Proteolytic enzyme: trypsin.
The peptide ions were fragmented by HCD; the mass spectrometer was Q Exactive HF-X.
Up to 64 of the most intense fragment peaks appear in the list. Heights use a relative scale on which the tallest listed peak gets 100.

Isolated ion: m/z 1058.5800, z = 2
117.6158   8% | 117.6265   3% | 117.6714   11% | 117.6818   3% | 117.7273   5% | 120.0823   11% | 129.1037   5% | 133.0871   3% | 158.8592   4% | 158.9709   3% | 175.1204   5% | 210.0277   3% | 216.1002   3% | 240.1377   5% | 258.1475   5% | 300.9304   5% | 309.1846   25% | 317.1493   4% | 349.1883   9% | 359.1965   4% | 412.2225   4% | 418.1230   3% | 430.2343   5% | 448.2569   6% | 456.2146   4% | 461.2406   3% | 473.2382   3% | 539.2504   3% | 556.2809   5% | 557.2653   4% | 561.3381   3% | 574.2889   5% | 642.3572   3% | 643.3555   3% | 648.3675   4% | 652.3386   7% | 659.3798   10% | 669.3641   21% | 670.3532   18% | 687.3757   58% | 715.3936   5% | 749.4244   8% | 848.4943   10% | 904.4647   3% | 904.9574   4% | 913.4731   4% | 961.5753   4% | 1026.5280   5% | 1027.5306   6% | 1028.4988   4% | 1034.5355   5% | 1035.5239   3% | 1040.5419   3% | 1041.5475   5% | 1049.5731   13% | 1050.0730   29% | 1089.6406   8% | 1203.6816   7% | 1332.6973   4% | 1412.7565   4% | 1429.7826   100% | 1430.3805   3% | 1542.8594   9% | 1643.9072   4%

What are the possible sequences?
KETNTLPENGAIVTSIVSSR
Estimated confidence: 0.99
Close rivals: none in contention

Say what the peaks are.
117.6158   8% none | 117.6265   3% none | 117.6714   11% none | 117.6818   3% none | 117.7273   5% none | 120.0823   11% none | 129.1037   5% none | 133.0871   3% none | 158.8592   4% none | 158.9709   3% none | 175.1204   5% y1 | 210.0277   3% none | 216.1002   3% internal-TN | 240.1377   5% b2-H2O | 258.1475   5% b2 | 300.9304   5% none | 309.1846   25% none | 317.1493   4% internal-TNT | 349.1883   9% y3 | 359.1965   4% b3 | 412.2225   4% none | 418.1230   3% none | 430.2343   5% internal-TNTL | 448.2569   6% y4 | 456.2146   4% b4-NH3 | 461.2406   3% none | 473.2382   3% b4 | 539.2504   3% none | 556.2809   5% b5-H2O | 557.2653   4% b5-NH3 | 561.3381   3% y5 | 574.2889   5% b5 | 642.3572   3% none | 643.3555   3% none | 648.3675   4% y6 | 652.3386   7% none | 659.3798   10% a6 | 669.3641   21% b6-H2O | 670.3532   18% b6-NH3 | 687.3757   58% b6 | 715.3936   5% y14 2+ | 749.4244   8% y7 | 848.4943   10% y8 | 904.4647   3% none | 904.9574   4% none | 913.4731   4% b8 | 961.5753   4% y9 | 1026.5280   5% none | 1027.5306   6% b9 | 1028.4988   4% none | 1034.5355   5% none | 1035.5239   3% none | 1040.5419   3% none | 1041.5475   5% none | 1049.5731   13% parent-H2O 2+ | 1050.0730   29% parent-NH3 2+ | 1089.6406   8% y11 | 1203.6816   7% y12 | 1332.6973   4% none | 1412.7565   4% y14-NH3 | 1429.7826   100% y14 | 1430.3805   3% none | 1542.8594   9% y15 | 1643.9072   4% y16

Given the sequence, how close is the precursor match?
The calculated m/z is 1058.5659, so the error is +13.4 ppm.